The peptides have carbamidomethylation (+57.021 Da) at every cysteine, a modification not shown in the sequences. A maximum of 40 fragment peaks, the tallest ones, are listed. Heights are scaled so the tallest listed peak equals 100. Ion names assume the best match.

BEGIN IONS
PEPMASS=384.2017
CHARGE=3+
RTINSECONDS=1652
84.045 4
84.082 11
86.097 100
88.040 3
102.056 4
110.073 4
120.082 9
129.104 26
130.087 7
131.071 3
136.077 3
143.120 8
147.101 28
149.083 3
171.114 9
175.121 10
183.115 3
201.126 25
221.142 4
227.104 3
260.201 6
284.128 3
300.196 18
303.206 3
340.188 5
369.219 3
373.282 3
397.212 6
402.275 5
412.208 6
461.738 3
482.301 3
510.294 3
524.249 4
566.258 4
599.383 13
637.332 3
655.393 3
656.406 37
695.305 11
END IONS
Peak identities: 84.045 Imm-E-H2O; 84.082 Imm-K-NH3; 86.097 Imm-L/I; 88.040 a1; 102.056 Imm-E; 120.082 Imm-F; 175.121 y1; 201.126 a2; 300.196 a3; 412.208 y6 2+; 461.738 y7 2+; 566.258 y4; 695.305 y5
Peptide call: DIVKEFEDR - 75%
Measured neutral mass: 1149.583 Da

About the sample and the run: This sample is of Homo sapiens origin. The sample: strain: HK-2; material: cells; treatment: sodium oxalate. Cleaved with trypsin. Fragmentation: HCD; instrument: Q Exactive.